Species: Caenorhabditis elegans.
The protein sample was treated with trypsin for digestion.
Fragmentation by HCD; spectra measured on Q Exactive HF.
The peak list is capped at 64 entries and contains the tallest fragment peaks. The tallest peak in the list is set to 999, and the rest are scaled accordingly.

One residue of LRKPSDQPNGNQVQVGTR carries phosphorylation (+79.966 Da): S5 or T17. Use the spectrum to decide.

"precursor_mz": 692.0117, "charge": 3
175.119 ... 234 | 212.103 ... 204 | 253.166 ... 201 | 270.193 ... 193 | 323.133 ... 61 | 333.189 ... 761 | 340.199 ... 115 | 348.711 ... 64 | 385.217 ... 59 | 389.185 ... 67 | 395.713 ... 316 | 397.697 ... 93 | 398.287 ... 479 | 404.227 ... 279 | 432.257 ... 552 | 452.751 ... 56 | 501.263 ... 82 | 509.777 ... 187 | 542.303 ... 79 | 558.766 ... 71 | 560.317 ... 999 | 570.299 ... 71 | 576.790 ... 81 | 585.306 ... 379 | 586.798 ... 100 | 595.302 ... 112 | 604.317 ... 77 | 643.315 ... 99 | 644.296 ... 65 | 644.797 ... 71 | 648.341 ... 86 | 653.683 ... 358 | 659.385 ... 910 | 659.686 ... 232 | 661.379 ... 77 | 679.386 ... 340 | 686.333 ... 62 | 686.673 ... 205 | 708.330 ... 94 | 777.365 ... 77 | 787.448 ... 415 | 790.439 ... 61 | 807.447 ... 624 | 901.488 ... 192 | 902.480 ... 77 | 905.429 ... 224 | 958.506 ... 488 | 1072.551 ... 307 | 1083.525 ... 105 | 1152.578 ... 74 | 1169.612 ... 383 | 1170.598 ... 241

Modification at S5 explains y3 at 333.189, y5 at 560.317 and y6 at 659.385; modification at T17 does not. The location is S5: LRKPS(+79.97)DQPNGNQVQVGTR.

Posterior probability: 99%
Peak annotations:
175.119	y1
333.189	y3
432.257	y4
560.317	y5
659.385	y6
787.448	y7
901.488	y8
958.506	y9
1072.551	y10
1169.612	y11
585.306	y11++
270.193	b2
398.287	b3
777.365	b6
389.185	b6++
905.429	b7
558.766	b9++
644.296	b11++
708.330	b12++
542.303	y5-H2O
385.217	y7-H2O++
1152.578	y11-NH3
576.790	y11-NH3++
253.166	b2-NH3
679.386	b6-H3PO4
340.199	b6-H3PO4++
807.447	b7-H3PO4
404.227	b7-H3PO4++
452.751	b8-H3PO4++
509.777	b9-H3PO4++
595.302	b11-H3PO4++
686.333	prec-NH3+++
212.103	PN internal
644.797	b11++ isotope